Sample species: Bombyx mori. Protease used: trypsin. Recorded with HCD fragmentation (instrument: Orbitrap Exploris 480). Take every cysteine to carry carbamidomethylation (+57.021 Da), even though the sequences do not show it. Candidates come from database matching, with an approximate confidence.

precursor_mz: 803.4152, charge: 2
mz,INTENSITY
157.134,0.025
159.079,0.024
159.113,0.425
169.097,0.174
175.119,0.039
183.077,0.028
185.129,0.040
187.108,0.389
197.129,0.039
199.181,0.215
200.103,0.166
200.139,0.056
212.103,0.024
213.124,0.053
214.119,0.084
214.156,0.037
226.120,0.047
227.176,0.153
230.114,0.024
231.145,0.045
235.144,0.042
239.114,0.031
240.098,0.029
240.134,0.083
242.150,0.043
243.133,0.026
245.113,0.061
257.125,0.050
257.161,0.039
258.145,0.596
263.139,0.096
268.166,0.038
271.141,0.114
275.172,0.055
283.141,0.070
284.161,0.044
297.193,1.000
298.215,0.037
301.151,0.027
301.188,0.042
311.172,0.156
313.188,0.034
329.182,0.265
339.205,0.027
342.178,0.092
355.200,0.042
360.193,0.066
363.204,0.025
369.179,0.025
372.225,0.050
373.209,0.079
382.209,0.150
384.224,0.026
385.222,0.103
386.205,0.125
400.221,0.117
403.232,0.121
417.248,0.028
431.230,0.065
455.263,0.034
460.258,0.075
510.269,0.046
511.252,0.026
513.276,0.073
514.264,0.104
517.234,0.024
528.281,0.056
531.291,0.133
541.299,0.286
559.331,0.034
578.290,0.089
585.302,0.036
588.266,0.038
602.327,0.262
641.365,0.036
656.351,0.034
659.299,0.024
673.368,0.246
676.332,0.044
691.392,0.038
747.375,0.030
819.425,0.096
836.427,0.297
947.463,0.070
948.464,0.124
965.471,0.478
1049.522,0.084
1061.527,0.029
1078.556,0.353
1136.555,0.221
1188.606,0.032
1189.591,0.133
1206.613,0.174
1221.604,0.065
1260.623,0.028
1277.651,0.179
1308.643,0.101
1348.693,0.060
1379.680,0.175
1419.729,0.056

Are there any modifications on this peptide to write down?
Negative.

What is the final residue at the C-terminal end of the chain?
Lysine, symbol K.

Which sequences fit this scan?
#1 SVAAAQIEYAAQQQK, very strong, 99%

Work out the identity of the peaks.
| m/z | ion |
|---|---|
| 159.113 | a2 |
| 169.097 | b2-H2O |
| 187.108 | b2 |
| 200.103 | internal-AQ |
| 214.119 | internal-AAA |
| 214.156 | internal-QI-CO |
| 240.134 | b3-H2O |
| 242.150 | internal-QI |
| 243.133 | internal-IE |
| 257.125 | internal-QQ |
| 257.161 | y2-H2O |
| 258.145 | b3 |
| 271.141 | internal-AAQ |
| 275.172 | y2 |
| 301.188 | a4 |
| 311.172 | b4-H2O |
| 313.188 | internal-AQI |
| 329.182 | b4 |
| 342.178 | internal-AAAQ |
| 372.225 | a5 |
| 382.209 | b5-H2O |
| 384.224 | internal-AAQI |
| 385.222 | y3-H2O |
| 386.205 | y3-NH3 |
| 400.221 | b5 |
| 403.232 | y3 |
| 510.269 | b6-H2O |
| 511.252 | b6-NH3 |
| 513.276 | y4-H2O |
| 514.264 | y4-NH3 |
| 528.281 | b6 |
| 531.291 | y4 |
| 585.302 | y5-NH3 |
| 602.327 | y5 |
| 641.365 | b7 |
| 673.368 | y6 |
| 836.427 | y7 |
| 947.463 | y8-H2O |
| 965.471 | y8 |
| 1061.527 | y9-NH3 |
| 1078.556 | y9 |
| 1188.606 | y10-H2O |
| 1189.591 | y10-NH3 |
| 1206.613 | y10 |
| 1260.623 | y11-NH3 |
| 1277.651 | y11 |
| 1348.693 | y12 |
| 1419.729 | y13 |

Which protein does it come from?
Eukaryotic translation initiation factor 3 subunit M (101737255, A0A8R1WIC7), residues 371 to 385.

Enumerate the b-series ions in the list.
b2, b3, b4, b5, b6 and b7.

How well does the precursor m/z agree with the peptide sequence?
From the calculated m/z, 803.4152, an error of 0.0 ppm follows.